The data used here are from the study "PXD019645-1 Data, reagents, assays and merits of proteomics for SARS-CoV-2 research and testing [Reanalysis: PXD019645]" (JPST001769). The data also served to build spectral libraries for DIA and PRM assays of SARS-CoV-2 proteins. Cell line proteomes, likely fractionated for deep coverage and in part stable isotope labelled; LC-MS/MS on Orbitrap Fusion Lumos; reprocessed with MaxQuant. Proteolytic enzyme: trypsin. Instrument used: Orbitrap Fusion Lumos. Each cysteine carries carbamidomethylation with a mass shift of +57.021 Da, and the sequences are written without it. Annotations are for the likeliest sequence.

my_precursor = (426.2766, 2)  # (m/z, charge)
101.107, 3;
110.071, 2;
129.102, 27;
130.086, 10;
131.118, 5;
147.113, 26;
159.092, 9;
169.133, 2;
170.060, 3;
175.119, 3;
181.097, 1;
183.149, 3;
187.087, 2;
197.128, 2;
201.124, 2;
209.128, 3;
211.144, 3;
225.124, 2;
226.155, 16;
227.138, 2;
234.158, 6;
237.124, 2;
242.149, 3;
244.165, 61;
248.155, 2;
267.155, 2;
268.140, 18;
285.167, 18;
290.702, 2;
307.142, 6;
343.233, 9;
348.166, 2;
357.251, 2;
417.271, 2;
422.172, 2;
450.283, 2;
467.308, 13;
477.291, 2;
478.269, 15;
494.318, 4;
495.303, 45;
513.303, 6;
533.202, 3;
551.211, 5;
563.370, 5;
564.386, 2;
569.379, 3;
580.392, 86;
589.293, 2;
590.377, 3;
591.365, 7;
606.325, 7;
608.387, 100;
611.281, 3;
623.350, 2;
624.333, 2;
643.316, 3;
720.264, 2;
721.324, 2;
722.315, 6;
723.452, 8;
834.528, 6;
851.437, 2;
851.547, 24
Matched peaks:
y1 +K	147.113
y2 +P	244.165
y3 +L	357.251
b2 +QR	285.167
b4 +PL	495.303
b4^2	248.155
b5 +L	608.387
y1-18	129.102
y1-17	130.086
y2-18	226.155
y2-17	227.138
b2-18	267.155
b2-17	268.140
b4-18	477.291
b5-18	590.377
b5-17	591.365
a4	467.308
a5	580.392
precursor-18^2	417.271
precursor	851.547
internal-PL-28	183.149
internal-PL	211.144
immonium K	101.107
Proposed sequence: QRPLLPK (highly likely)
Mods: none | Calculated monoisotopic mass: 850.5389 Da | Intensity explained: 75% | Measured neutral mass: 850.539 Da | Stretches of unproven order: Q1-R2, P3-L4